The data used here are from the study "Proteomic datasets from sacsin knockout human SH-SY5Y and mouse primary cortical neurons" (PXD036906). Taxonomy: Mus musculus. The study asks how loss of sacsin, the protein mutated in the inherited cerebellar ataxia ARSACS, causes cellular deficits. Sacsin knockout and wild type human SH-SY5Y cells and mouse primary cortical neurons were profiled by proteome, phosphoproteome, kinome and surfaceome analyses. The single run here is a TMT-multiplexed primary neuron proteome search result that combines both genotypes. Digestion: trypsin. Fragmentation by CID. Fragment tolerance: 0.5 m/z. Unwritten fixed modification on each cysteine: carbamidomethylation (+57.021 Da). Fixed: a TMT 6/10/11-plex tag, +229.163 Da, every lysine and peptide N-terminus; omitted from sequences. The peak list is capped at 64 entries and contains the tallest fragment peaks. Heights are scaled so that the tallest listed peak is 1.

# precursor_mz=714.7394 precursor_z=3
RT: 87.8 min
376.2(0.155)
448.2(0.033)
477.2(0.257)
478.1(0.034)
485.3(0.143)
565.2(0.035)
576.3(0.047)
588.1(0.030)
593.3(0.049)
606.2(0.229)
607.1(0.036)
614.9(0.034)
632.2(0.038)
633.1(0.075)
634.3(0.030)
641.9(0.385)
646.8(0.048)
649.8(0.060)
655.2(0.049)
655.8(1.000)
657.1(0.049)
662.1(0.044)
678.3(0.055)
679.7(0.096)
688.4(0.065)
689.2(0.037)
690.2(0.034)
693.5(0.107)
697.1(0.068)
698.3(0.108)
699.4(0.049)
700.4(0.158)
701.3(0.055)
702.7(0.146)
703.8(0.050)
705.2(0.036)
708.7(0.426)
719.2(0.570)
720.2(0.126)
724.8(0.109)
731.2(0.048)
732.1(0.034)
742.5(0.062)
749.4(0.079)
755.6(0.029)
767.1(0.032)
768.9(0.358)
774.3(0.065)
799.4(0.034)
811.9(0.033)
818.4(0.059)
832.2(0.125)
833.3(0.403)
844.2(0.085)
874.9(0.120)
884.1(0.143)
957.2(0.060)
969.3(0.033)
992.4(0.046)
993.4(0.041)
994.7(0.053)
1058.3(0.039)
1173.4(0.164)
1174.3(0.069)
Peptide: SMPWILTDHILETK
Assignment confidence: secure
Modifications: only the fixed ones
Formula: C93[13C]8H162N20[15N]2O26S
Monoisotopic mass: 2141.1960 Da
Precursor error: +0.2 ppm
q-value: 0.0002
Specificity: one end was not made by the enzyme
Order taken from the database: S1-M2
Annotation:
376.2(0.155) y1
448.2(0.033) b2
477.2(0.257) y2
478.1(0.034) y2 M+1
485.3(0.143) y6^2+
565.2(0.035) ?
576.3(0.047) ?
588.1(0.030) y3-H2O
593.3(0.049) y8^2+
606.2(0.229) y3
607.1(0.036) y3 M+1
614.9(0.034) ?
632.2(0.038) ?
633.1(0.075) ?
634.3(0.030) ?
641.9(0.385) ?
646.8(0.048) ?
649.8(0.060) y9^2+
655.2(0.049) ?
655.8(1.000) b9^2+
657.1(0.049) ?
662.1(0.044) ?
678.3(0.055) ?
679.7(0.096) ?
688.4(0.065) ?
689.2(0.037) ?
690.2(0.034) ?
693.5(0.107) ?
697.1(0.068) ?
698.3(0.108) ?
699.4(0.049) ?
700.4(0.158) ?
701.3(0.055) ?
702.7(0.146) ?
703.8(0.050) ?
705.2(0.036) ?
708.7(0.426) precursor-H2O^3+
719.2(0.570) y4
720.2(0.126) y4 M+1
724.8(0.109) ?
731.2(0.048) b4
732.1(0.034) ?
742.5(0.062) ?
749.4(0.079) ?
755.6(0.029) ?
767.1(0.032) ?
768.9(0.358) b11^2+
774.3(0.065) ?
799.4(0.034) y11^2+
811.9(0.033) ?
818.4(0.059) ?
832.2(0.125) y5
833.3(0.403) b12^2+
844.2(0.085) b5
874.9(0.120) b13-H2O^2+
884.1(0.143) b13^2+
957.2(0.060) b6
969.3(0.033) y6
992.4(0.046) ?
993.4(0.041) ?
994.7(0.053) ?
1058.3(0.039) b7
1173.4(0.164) b8
1174.3(0.069) b8 M+1